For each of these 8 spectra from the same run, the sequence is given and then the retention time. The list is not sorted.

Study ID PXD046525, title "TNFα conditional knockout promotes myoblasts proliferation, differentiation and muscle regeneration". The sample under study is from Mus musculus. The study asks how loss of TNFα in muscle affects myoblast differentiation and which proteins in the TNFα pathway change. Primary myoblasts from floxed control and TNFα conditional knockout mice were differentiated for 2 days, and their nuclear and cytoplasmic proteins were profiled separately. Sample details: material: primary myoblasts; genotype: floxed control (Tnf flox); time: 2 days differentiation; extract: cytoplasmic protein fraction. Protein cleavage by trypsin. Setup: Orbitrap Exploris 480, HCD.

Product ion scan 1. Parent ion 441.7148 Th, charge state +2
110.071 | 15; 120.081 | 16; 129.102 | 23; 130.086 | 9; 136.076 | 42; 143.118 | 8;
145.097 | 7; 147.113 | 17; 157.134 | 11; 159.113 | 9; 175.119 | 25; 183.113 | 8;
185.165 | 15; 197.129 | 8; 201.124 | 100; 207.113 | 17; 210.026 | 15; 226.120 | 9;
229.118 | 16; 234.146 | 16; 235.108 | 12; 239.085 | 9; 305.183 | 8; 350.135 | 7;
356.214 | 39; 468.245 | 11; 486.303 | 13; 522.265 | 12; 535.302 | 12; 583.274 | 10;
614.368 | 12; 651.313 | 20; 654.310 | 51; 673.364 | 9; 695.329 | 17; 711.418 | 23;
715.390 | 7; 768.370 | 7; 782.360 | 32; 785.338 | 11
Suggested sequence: DLADYASK [99%]
Annotated peaks: 147.11 is y1; 234.15 is y2; 305.18 is y3; 468.25 is y4; 583.27 is y5; 654.31 is y6; 229.12 is b2; 129.10 is y1-H2O; 130.09 is y1-NH3; 201.12 is a2; 350.14 is int ADY; 136.08 is Imm-Y
Retention time: 19.4 min

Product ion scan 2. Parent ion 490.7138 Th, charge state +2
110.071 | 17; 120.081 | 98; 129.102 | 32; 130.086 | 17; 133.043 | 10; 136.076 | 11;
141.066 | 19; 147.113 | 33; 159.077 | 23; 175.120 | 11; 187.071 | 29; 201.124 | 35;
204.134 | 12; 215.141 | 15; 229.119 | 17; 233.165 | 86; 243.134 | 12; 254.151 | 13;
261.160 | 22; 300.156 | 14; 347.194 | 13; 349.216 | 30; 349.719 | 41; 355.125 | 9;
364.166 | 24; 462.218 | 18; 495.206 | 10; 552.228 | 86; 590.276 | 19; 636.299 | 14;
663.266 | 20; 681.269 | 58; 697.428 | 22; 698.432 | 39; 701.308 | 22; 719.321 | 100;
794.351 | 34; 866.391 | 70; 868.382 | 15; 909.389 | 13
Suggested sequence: ADLEGMC(cam)GK [99%]
Annotated peaks: 147.11 is y1; 204.13 is y2; 364.17 is y3; 495.21 is y4; 552.23 is y5; 681.27 is y6; 794.35 is y7; 909.39 is y8; 187.07 is b2; 300.16 is b3; 129.10 is y1-H2O; 130.09 is y1-NH3; 663.27 is y6-H2O; 159.08 is a2; 133.04 is Imm-C(cam)
Probable co-eluting peptide: LFEQDAEK, 2+, precursor 490.24. Ions: 261.16 is b2; 347.19 is y3; 462.22 is y4; 590.28 is y5; 719.32 is y6; 866.39 is y7
Retention time: 16.1 min

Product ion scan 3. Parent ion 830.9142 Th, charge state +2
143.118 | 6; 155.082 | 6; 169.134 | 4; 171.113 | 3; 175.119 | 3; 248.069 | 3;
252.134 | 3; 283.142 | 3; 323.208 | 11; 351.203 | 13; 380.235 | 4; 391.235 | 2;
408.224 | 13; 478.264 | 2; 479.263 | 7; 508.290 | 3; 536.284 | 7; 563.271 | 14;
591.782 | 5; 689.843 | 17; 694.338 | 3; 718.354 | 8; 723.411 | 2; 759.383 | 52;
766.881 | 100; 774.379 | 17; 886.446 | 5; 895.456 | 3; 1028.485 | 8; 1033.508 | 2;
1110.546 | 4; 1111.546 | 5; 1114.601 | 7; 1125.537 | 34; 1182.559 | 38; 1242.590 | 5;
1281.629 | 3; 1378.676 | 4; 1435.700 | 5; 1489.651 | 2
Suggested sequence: GAPGPVGPPGDPGLMGER [99%]
Annotated peaks: 175.12 is y1; 759.38 is y7; 1028.49 is y10; 1125.54 is y11; 563.27 is y11++; 1182.56 is y12; 591.78 is y12++; 1281.63 is y13; 1378.68 is y14; 689.84 is y14++; 1435.70 is y15; 718.35 is y15++; 766.88 is y16++; 283.14 is b4; 479.26 is b6; 536.28 is b7; 508.29 is a7; 143.12 is int GL-CO; 155.08 is int PG; 171.11 is int GL; 252.13 is int PGP; 351.20 is int PGPV; 408.22 is int PGPVG
Retention time: 47.5 min

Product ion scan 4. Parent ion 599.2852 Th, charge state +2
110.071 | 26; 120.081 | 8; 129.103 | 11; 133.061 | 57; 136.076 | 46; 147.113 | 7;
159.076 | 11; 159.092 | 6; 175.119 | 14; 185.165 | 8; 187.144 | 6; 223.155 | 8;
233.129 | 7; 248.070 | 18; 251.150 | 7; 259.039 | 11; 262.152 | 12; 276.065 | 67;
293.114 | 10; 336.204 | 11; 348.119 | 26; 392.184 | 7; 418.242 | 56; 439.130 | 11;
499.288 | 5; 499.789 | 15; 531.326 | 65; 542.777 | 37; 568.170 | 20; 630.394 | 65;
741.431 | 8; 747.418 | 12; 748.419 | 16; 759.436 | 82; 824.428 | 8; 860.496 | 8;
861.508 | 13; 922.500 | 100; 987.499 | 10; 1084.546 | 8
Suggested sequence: DC(cam)YEVLGVSR [99%]
Annotated peaks: 175.12 is y1; 262.15 is y2; 418.24 is y4; 531.33 is y5; 630.39 is y6; 759.44 is y7; 922.50 is y8; 276.07 is b2; 439.13 is b3; 568.17 is b4; 741.43 is y7-H2O; 248.07 is a2; 293.11 is int YE; 392.18 is int YEV; 136.08 is Imm-Y
Retention time: 40.5 min

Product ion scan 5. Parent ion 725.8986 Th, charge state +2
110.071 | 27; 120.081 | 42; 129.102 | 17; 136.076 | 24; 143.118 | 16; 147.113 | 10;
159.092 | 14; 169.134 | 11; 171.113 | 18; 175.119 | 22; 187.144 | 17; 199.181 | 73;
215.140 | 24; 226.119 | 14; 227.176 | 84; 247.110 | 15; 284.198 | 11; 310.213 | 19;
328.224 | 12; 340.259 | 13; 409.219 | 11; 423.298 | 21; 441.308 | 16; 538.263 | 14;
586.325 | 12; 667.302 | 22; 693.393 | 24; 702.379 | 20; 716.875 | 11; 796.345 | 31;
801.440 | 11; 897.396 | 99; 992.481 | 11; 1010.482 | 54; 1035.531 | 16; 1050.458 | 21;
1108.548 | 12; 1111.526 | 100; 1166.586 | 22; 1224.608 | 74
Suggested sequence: LLLTLTEEEFSR [90%]
Annotated peaks: 175.12 is y1; 409.22 is y3; 538.26 is y4; 667.30 is y5; 796.35 is y6; 897.40 is y7; 1010.48 is y8; 1111.53 is y9; 1224.61 is y10; 227.18 is b2; 340.26 is b3; 441.31 is b4; 423.30 is b4-H2O; 199.18 is a2; 187.14 is int LT-CO; 215.14 is int LT; 310.21 is int LLT-H2O; 328.22 is int LLT; 120.08 is Imm-F
Retention time: 74.7 min

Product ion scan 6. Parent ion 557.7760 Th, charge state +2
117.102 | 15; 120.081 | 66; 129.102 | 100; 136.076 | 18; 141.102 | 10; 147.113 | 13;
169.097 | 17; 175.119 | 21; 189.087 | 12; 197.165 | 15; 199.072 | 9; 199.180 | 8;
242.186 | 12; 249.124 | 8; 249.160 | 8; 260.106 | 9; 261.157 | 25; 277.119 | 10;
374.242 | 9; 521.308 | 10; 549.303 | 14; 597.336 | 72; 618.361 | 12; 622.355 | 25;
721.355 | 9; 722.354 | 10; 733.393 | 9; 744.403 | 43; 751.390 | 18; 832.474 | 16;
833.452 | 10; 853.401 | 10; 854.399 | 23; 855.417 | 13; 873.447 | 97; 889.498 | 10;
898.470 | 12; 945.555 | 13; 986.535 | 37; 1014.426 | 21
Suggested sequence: ESFETFINK [99%]
Annotated peaks: 147.11 is y1; 261.16 is y2; 374.24 is y3; 521.31 is y4; 622.36 is y5; 751.39 is y6; 898.47 is y7; 854.40 is b7; 129.10 is y1-H2O; 733.39 is y6-H2O; 199.07 is b2-H2O; 189.09 is a2; 120.08 is Imm-F
Probable co-eluting peptide: KIEFPLPDR, 2+, precursor 557.82. Ions: 175.12 is y1; 242.19 is b2; 597.34 is y5; 744.40 is y6; 873.45 is y7; 986.54 is y8
Retention time: 47.5 min

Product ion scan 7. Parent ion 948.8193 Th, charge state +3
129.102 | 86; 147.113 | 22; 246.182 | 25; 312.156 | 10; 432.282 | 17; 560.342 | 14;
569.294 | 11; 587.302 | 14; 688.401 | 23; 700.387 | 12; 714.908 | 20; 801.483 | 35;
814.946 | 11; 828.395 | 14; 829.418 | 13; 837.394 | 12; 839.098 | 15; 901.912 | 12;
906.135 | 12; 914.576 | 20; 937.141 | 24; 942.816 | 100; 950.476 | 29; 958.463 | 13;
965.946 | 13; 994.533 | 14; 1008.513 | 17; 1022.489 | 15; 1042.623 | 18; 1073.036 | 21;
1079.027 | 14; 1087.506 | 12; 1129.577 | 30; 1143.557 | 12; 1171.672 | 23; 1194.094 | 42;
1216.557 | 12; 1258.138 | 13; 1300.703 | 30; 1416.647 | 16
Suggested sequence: ESLKELEEEEAEKEEQLLQQSVVK [99%]
Annotated peaks: 147.11 is y1; 246.18 is y2; 432.28 is y4; 560.34 is y5; 688.40 is y6; 801.48 is y7; 914.58 is y8; 1042.62 is y9; 1171.67 is y10; 1300.70 is y11; 714.91 is y12++; 814.95 is y14++; 1008.51 is y17++; 1073.04 is y18++; 1129.58 is y19++; 1194.09 is y20++; 1258.14 is y21++; 839.10 is y21+++; 587.30 is b5; 700.39 is b6; 829.42 is b7; 958.46 is b8; 1087.51 is b9; 1216.56 is b10; 1416.65 is b12; 837.39 is b14++; 901.91 is b15++; 965.95 is b16++; 1022.49 is b17++; 1079.03 is b18++; 129.10 is y1-H2O; 312.16 is b3-H2O; 569.29 is b5-H2O; 828.40 is b14-H2O++; 942.82 is p-H2O+++
Retention time: 72.4 min

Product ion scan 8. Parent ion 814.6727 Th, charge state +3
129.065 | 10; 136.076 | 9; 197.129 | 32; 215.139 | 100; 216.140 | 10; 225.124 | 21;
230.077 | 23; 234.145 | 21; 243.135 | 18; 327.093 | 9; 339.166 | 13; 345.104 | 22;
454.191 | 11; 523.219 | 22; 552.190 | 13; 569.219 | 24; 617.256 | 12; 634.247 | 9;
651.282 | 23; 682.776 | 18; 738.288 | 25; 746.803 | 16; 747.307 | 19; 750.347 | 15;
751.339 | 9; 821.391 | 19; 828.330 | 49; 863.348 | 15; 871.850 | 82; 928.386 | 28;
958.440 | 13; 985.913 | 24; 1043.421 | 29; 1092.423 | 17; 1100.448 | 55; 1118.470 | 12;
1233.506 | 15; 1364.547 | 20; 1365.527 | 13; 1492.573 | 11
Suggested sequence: EINDDLSYQMDC(cam)HAVQC(cam)ESK [99%]
Annotated peaks: 234.15 is y2; 523.22 is y4; 651.28 is y5; 750.35 is y6; 821.39 is y7; 958.44 is y8; 1118.47 is y9; 1233.51 is y10; 617.26 is y10++; 1364.55 is y11; 682.78 is y11++; 1492.57 is y12; 746.80 is y12++; 828.33 is y13++; 871.85 is y14++; 928.39 is y15++; 985.91 is y16++; 1043.42 is y17++; 1100.45 is y18++; 243.14 is b2; 634.25 is y5-NH3; 738.29 is y12-NH3++; 863.35 is y14-NH3++; 225.12 is b2-H2O; 339.17 is b3-H2O; 454.19 is b4-H2O; 569.22 is b5-H2O; 215.14 is a2; 230.08 is int ND; 345.10 is int NDD; 136.08 is Imm-Y; 216.14 is a2 M+1; 747.31 is y12++ M+1
Retention time: 38.1 min